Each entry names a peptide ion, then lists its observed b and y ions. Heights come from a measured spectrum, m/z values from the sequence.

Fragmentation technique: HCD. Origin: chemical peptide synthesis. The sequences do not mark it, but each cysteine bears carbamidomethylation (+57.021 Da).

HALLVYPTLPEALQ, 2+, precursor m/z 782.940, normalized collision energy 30
147.076	999	y1
209.103	80	b2
260.160	480	y2
322.187	140	b3
435.271	190	b4
534.340	420	b5
557.293	579	y5
697.403	629	b6
868.477	90	y8
895.504	120	b8
1008.588	440	b9
1305.720	120	b12
1418.804	60	b13

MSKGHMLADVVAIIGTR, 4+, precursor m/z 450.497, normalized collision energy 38
175.119	320	y1
219.080	50	b2
223.640	20	y4 2+
276.167	50	y2
286.144	20	b8 3+
333.188	969	y3
336.651	30	b6 2+
393.193	80	b7 2+
428.712	80	b8 2+
446.272	999	y4
486.225	719	b9 2+
535.760	160	b10 2+
541.255	120	b5
559.356	290	y5
585.294	20	b11 2+
630.393	280	y6
672.296	100	b6
785.380	70	b7
856.417	70	b8
971.444	300	b9
1070.512	150	b10

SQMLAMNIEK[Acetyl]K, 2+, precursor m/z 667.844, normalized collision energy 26
147.113	100	y1
216.098	989	b2
317.218	160	y2
347.138	559	b3
446.261	140	y3
460.222	120	b4
531.260	110	b5
559.345	80	y4
560.299	80	y9 2+
662.300	30	b6
673.388	270	y5
776.343	10	b7
804.428	539	y6
875.466	999	y7
889.427	40	b8
988.550	649	y8
1119.590	829	y9
1188.575	30	b10

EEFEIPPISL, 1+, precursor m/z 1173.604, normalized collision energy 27
259.092	10	b2
406.161	10	b3
429.271	30	y4
526.324	999	y5
535.203	70	b4
639.408	20	y6
648.288	10	b5
1042.509	10	b9

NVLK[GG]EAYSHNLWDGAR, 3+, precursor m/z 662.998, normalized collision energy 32
175.119	240	y1
214.119	669	b2
303.178	669	y3
327.203	130	b3
418.204	260	y4
484.738	150	y8 2+
510.261	110	b8 2+
528.255	150	y9 2+
604.284	490	y5
609.786	130	y10 2+
645.305	270	y11 2+
709.826	490	y12 2+
717.368	360	y6
830.895	589	y13 2+
831.411	999	y7
887.437	829	y14 2+
968.470	310	y8
1055.502	350	y9
1218.565	170	y10
1289.602	170	y11
1418.645	120	y12

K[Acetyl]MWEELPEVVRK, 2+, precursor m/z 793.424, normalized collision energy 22
147.113	60	y1
302.153	470	b2
303.214	220	y2
402.282	100	y3
488.233	350	b3
501.351	180	y4
617.275	230	b4
642.851	549	y10 2+
720.371	70	b11 2+
727.446	999	y6
746.318	300	b5
840.530	390	y7
859.402	480	b6
969.573	390	y8
1098.615	350	y9
1184.566	70	b9
1284.695	629	y10

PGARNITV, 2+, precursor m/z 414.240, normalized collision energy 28
118.086	310	y1
155.081	80	b2
219.134	450	y2
226.119	60	b3
248.635	140	b5 2+
305.177	569	b6 2+
355.701	629	b7 2+
382.220	40	b4
496.263	260	b5
602.362	40	y5
609.347	719	b6
673.399	160	y6
710.394	320	b7
730.421	999	y7

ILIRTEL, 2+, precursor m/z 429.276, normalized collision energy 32
132.102	50	y1
227.175	90	b2
316.192	20	y5 2+
362.192	10	y3
518.293	210	y4
631.377	999	y5
726.451	50	b6
744.461	639	y6

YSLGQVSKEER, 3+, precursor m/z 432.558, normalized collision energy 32
175.119	220	y1
251.103	150	b2
281.153	20	y4 2+
304.162	360	y2
374.203	100	y6 2+
421.208	10	b4
433.204	210	y3
438.233	70	y7 2+
466.743	709	y8 2+
523.285	350	y9 2+
561.299	200	y4
566.801	380	y10 2+
648.331	999	y5
747.400	629	y6
875.458	90	y7
932.480	480	y8

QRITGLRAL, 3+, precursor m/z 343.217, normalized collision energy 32
132.102	111	y1
143.087	10	b2 2+
203.139	50	y2
285.167	494	b2
359.240	434	y3
398.251	131	b3
413.256	40	b7 2+
450.293	101	y8 2+
472.324	293	y4
499.299	20	b4
529.346	999	y5
556.320	50	b5
630.393	303	y6
669.404	71	b6
743.477	91	y7

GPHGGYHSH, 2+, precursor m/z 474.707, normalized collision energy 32
155.081	120	b2
156.077	999	y1
243.109	430	y2
292.140	260	b3
329.141	70	y6 2+
349.162	50	b4
353.656	60	b7 2+
380.168	130	y3
397.172	70	b8 2+
397.670	779	y7 2+
406.183	100	b5
446.196	70	y8 2+
543.231	40	y4
569.247	120	b6
600.253	100	y5
657.274	589	y6
706.306	160	b7
793.338	170	b8
794.333	370	y7

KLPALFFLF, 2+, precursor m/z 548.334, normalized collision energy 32
166.086	999	y1
242.186	70	b2
279.170	390	y2
335.718	40	b6 2+
410.276	20	b4
426.239	10	y3
523.360	130	b5
670.429	300	b6
817.497	330	b7
930.581	90	b8

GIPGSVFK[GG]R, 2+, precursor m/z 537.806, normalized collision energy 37
171.113	30	b2
175.119	110	y1
417.257	80	y2
452.754	420	y7 2+
564.325	320	y3
663.394	160	y4
750.426	390	y5
807.447	999	y6
904.500	330	y7